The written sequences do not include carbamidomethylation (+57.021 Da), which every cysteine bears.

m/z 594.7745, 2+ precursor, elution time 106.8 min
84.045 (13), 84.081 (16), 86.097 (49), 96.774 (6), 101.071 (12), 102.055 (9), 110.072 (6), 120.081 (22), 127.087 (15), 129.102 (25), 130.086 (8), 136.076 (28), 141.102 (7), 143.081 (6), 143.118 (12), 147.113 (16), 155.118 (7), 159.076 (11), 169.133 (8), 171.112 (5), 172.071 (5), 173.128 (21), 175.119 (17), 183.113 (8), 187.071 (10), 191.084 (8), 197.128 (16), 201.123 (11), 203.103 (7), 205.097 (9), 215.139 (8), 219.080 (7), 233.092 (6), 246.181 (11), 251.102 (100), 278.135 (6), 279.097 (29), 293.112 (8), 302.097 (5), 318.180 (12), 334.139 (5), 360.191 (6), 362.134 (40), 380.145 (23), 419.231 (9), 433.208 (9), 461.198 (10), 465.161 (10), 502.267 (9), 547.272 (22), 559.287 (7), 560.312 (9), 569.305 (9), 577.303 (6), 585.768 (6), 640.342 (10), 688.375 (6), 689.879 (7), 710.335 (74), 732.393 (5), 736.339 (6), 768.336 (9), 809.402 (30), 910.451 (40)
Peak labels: 251.10 [a2], 710.34 [y6], 910.45 [y8], 362.13 [b3-18], 809.40 [y7], 279.10 [b2], 136.08 [immonium Y], 129.10 [y1-18], 380.15 [b3], 547.27 [y5], 173.13 [int(TV-28)], 84.08 [immonium K-17], 147.11 [y1], 84.05 [immonium E-18], 246.18 [y2], 201.12 [int(TV)], 461.20 [b4-18], 465.16 [int(YGDE)], 102.06 [immonium E], 183.11 [int(TV-18)], 130.09 [y1-17], 585.77 [prec-18^2], 302.10 [int(GDE)]
What it could be:
#1 DYTVYGDEVK (prob. 99%)
Modifications: none
Molecular formula: C53H77N11O20
Matched intensity: 58%
Cleavages seen: 6 of 9
Neutral mass: 1187.534 Da

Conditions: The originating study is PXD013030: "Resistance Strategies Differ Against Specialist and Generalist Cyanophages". The sample: organism: Synechococcus; treatment: cyanophage infection. Cleavage enzyme: trypsin. For these measurements the instrument was Q Exactive and fragmentation was done by HCD.